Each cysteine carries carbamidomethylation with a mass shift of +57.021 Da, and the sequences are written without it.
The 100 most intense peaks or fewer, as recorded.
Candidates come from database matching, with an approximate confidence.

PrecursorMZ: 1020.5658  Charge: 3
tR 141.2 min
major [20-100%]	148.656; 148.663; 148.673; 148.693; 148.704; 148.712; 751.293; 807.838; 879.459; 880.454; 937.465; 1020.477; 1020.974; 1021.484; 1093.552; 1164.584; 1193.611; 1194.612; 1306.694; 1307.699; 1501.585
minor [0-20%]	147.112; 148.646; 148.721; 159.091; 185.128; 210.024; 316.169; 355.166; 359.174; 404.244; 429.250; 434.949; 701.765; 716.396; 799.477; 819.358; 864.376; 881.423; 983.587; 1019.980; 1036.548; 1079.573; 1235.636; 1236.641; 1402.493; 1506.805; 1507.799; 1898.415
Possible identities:
* LAMLTGVLLANGTLNASILNSLYNENLVK	fairly confident, 90%
PTMs: none; Chemical formula: C136H231N35O42S; Calculated monoisotopic mass: 3058.6737 Da; Intensity explained: 24%; Bonds covered: 12 of 28; Source protein: eIF5-mimic protein 2 (BZW1, Q7L1Q6); Position in protein: 150-178; Organism: Homo sapiens; Measured neutral mass: 3058.676 Da
Assignments: 147.11 y1, 185.13 b2, 316.17 b3, 429.25 b4, 716.40 y6, 799.48 b8, 879.46 y7, 983.59 b10, 1079.57 y9, 1193.61 y10, 1194.61 y10 13C, 1306.69 y11, 1307.70 y11 13C, 1506.81 y13, 1507.80 y13 13C

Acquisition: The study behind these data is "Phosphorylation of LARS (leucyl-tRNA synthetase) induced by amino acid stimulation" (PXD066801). The sample material stems from Homo sapiens. Recorded for this sample: strain: HEK293T; material: cells; genotype: overexpression of FLAG-tagged LARS; extract: anti-FLAG affinity purification, in-gel digest of LARS band. The digesting enzyme was trypsin. The instrument used was Orbitrap Eclipse.